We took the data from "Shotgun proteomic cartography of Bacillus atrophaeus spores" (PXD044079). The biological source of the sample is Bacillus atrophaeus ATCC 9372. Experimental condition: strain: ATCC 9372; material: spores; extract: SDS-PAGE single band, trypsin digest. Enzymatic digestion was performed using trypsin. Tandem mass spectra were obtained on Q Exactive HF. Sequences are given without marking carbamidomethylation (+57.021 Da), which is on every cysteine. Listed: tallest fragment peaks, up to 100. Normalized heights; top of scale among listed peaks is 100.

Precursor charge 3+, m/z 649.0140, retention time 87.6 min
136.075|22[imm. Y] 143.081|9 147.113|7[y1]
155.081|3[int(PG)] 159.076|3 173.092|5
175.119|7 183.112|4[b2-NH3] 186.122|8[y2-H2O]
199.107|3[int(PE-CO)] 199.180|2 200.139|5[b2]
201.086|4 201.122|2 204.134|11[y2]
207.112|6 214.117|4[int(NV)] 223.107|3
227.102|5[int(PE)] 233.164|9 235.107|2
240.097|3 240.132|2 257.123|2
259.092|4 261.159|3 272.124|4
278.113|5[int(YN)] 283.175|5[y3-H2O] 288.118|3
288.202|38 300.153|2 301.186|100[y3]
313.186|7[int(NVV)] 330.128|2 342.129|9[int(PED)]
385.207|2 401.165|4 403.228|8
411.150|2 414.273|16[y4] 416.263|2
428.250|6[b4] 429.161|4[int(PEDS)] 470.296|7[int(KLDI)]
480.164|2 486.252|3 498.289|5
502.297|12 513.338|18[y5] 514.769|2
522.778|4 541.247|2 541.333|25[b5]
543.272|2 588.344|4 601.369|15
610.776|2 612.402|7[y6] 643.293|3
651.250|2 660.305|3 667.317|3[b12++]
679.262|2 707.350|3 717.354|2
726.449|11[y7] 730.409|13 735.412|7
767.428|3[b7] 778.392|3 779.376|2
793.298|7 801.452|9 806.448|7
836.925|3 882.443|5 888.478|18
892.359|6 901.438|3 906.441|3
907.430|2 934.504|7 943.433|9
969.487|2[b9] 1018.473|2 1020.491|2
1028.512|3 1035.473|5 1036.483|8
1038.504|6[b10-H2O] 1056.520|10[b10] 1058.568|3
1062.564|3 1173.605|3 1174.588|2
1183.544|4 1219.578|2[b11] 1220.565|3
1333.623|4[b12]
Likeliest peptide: AKLDIPEDSSYNVVIPGK 99%
Mods: none | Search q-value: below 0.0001 | Source protein: Beta sliding clamp (BATR1942_18620, A0ABM5M3C4) | Residues: 189-206 | Order taken from the database: A1-K2, L3-D4, P6-E7, D8-S9
Further peaks fit a co-eluting peptide: AAEELEKDGISAEVVDLR (3+), giving b2 143.081, y1 175.119, b3 272.124, y2 288.202, b4 401.165, y3 403.228, y4 502.297, y5 601.369, b6 643.293, y6 730.409, y8 888.478, b9 943.433, y11 1173.605